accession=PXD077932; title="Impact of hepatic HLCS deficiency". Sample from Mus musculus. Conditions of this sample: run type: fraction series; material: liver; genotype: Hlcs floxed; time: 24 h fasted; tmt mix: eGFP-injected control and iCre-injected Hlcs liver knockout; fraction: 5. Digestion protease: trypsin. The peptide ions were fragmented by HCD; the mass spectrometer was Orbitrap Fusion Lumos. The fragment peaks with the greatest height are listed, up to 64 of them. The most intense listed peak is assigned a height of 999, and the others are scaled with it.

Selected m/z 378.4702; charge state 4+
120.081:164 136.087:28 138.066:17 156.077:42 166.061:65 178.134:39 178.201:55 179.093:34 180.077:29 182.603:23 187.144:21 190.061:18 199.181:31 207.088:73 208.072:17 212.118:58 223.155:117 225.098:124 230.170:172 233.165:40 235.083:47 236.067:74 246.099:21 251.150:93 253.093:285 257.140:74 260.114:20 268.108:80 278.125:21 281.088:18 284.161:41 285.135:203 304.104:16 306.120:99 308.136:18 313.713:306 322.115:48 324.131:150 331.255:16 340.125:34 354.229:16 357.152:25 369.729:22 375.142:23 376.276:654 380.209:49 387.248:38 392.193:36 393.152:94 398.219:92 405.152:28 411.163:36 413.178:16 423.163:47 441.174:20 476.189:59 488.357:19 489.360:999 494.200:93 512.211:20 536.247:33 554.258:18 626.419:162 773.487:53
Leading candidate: ADHSTLLFHLK(+229.16) [99%]
Molecular formula: C67[13C]4H112N17[15N]O18
Precursor error: +0.7 ppm
Explained intensity: 77%
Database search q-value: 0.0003
Neutral mass: 1509.852 Da
Residues the ladder does not order: A1-H3
Annotated peaks: 376.276 is y1, 489.360 is y2, 626.419 is y3, 313.713 is y3 2+, 773.487 is y4, 387.248 is y4 2+, 324.131 is b3, 411.163 is b4, 512.211 is b5, 306.120 is b3-H2O, 393.152 is b4-H2O, 494.200 is b5-H2O, 207.088 is internal HS-H2O, 223.155 is internal HL-CO, 225.098 is internal HS, 251.150 is internal HL, 253.093 is internal DH, 257.140 is internal FH-CO, 285.135 is internal FH, 322.115 is internal DHS-H2O, 340.125 is internal DHS, 398.219 is internal LFH, 441.174 is internal DHST, 120.081 is imm. F, 230.170 is whole tag